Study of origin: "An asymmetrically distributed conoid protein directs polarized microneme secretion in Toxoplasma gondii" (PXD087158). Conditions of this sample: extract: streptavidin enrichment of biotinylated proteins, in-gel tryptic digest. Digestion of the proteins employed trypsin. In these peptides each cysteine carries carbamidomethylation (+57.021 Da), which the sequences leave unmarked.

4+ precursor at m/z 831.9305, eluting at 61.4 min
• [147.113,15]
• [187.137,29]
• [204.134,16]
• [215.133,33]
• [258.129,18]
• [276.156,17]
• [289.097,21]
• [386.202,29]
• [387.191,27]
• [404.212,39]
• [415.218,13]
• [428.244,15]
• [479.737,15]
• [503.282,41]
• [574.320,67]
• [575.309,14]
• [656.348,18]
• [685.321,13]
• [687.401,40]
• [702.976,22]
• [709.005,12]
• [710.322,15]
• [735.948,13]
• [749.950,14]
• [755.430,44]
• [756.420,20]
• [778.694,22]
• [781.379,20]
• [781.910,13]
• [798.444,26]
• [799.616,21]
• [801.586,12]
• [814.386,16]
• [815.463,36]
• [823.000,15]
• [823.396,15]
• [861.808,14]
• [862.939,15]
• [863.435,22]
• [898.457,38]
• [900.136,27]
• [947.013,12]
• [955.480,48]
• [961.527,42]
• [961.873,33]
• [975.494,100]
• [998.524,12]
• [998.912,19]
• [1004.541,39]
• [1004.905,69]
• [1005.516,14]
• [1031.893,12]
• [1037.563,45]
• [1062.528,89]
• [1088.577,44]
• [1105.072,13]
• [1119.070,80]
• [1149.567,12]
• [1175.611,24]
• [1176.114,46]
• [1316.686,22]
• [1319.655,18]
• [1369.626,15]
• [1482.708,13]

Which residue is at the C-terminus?
Lysine (K)

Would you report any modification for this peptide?
No.

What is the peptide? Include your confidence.
ADKIVEVPGGPNRNNYANVDLICQIAVQEK (confidence 99%)

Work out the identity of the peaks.
147.113 y1, 276.156 y2, 404.212 y3, 503.282 y4, 574.320 y5, 687.401 y6, 815.463 y7, 975.494 y8, 1088.577 y9, 1316.686 y11, 755.430 b7, 862.939 b16(2+), 898.457 b17(2+), 955.480 b18(2+), 1062.528 b20(2+), 1119.070 b21(2+), 1175.611 b22(2+), 1319.655 b24(2+), 386.202 y3-H2O, 387.191 y3-NH3, 479.737 y8-NH3(2+), 289.097 int(CQ), 863.435 b16(2+) isotope, 1176.114 b22(2+) isotope

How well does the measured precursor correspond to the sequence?
The error is -0.1 ppm relative to the theoretical m/z of 831.9306.